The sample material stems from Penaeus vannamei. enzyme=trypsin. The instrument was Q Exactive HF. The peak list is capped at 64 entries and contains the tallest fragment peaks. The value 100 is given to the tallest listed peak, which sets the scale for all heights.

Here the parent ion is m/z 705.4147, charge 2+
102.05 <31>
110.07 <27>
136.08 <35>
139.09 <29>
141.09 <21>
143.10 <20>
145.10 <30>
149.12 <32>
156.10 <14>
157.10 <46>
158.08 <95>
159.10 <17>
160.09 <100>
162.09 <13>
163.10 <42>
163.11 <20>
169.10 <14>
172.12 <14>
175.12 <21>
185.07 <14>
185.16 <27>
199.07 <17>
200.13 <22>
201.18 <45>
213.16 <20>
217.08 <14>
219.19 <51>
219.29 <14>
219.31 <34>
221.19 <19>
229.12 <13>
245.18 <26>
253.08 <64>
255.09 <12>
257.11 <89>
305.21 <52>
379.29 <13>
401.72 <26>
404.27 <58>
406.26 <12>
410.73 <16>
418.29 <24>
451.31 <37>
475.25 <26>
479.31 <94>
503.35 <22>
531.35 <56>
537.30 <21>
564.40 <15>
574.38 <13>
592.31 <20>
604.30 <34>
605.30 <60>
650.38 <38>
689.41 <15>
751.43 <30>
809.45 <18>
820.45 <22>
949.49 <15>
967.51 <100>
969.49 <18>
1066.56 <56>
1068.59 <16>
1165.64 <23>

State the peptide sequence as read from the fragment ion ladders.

At charge 2+, a precursor m/z of 705.4147 gives a neutral mass of 1408.815 Da.

b ions, from the N-terminus, starting at a proton (1.007):
b1 406.26: +405.25 = T with the terminal +304.21
b2 537.30: +131.04 = M
b3 650.38: +113.08 = L/I
b4 751.43: +101.05 = T
b6 967.51: +216.08 = possibly D + T, or E + S (order not shown)
b7 1066.56: +99.05 = V
b8 1165.64: +99.08 = V
Subtract the last b ion from the whole peptide (MH+, less water): 226.17 = a gap consistent with L/I + L/I

Combined: [iTRAQ8plex]-TMLT<gap 216.08>VV<gap 226.17>. These steps give only the mass of each gap. Mass does not tell L from I, so L stands for either.

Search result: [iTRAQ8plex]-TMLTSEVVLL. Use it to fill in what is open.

- SE: calculated 216.075, observed 216.08
- LL: calculated 226.168, observed 226.17
Its calculated mass is 1408.815 Da, and the precursor gives 1408.815.

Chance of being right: 0.99
Fragment matches:
102.05 → imm(E)
245.18 → y(2)
406.26 → b(1)
537.30 → b(2)
650.38 → b(3)
751.43 → b(4)
820.45 → b(5)-H2O
949.49 → b(6)-H2O
967.51 → b(6)
1066.56 → b(7)
1165.64 → b(8)